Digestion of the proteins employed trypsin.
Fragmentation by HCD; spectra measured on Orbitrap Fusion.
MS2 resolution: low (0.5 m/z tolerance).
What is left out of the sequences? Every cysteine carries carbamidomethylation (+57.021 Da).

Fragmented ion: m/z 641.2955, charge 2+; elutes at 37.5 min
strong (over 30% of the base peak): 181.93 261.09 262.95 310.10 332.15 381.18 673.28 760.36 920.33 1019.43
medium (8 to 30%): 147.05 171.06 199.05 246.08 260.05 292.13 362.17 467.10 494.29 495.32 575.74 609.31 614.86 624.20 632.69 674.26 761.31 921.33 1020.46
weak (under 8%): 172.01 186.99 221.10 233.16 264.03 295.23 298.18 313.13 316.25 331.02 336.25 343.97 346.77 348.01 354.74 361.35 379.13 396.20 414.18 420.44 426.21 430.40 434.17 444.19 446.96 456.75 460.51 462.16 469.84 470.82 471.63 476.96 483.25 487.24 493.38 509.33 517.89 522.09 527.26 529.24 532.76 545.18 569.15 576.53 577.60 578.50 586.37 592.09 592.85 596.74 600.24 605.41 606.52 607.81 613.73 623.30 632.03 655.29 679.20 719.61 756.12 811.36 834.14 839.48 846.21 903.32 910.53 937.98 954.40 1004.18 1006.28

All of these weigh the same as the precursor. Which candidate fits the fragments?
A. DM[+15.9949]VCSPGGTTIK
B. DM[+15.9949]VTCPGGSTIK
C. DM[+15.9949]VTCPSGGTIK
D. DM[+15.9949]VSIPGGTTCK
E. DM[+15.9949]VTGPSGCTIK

A, that is, DM[+15.9949]VCSPGGTTIK.

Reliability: 0.99
Fragment annotation:
| m/z | ion |
|---|---|
| 147.05 | y1+ |
| 260.05 | y2+ |
| 462.16 | y4+ |
| 673.28 | y7+ |
| 760.36 | y8+ |
| 381.18 | y8++ |
| 920.33 | y9+ |
| 1019.43 | y10+ |
| 262.95 | b2+ |
| 362.17 | b3+ |
| 522.09 | b4+ |
| 609.31 | b5+ |
| 444.19 | y4-H2O+ |
| 655.29 | y7-H2O+ |
| 494.29 | a4+ |
| 674.26 | y7+ iso1 |
| 761.31 | y8+ iso1 |
| 1020.46 | y10+ iso1 |